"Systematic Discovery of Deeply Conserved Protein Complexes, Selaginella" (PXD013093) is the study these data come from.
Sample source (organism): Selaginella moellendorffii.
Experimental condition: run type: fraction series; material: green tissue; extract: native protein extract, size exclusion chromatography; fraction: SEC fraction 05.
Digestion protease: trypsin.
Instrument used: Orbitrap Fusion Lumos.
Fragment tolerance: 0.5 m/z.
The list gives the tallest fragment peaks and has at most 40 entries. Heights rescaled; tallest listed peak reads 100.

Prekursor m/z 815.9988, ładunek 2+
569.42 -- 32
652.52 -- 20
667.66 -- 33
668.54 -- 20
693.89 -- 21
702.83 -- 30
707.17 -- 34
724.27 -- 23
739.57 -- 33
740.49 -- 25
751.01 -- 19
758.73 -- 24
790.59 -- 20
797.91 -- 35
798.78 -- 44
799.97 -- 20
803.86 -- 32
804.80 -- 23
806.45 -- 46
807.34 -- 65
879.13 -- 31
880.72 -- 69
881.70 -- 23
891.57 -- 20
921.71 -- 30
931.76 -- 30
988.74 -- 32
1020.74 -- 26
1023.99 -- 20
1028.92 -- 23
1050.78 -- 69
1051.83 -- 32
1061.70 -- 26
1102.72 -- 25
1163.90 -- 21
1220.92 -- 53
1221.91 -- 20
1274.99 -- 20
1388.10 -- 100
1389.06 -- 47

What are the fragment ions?
667.66 [y13(2+)]; 724.27 [y14(2+)]; 790.59 [b9-H2O]; 807.34 [parent-H2O(2+)]; 880.72 [y8]; 881.70 [y8 13C]; 1050.78 [y10]; 1051.83 [y10 13C]; 1163.90 [y11]; 1220.92 [y12]; 1221.91 [y12 13C]; 1274.99 [b13]; 1388.10 [b14]; 1389.06 [b14 13C]

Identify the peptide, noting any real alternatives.
ALIIGLGIGHESLLPK 99%

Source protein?
EF-hand domain-containing protein (SELMODRAFT_42349, D8TB34), residues 273 to 288 (shared; other genes: 1).

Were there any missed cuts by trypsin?
It has none.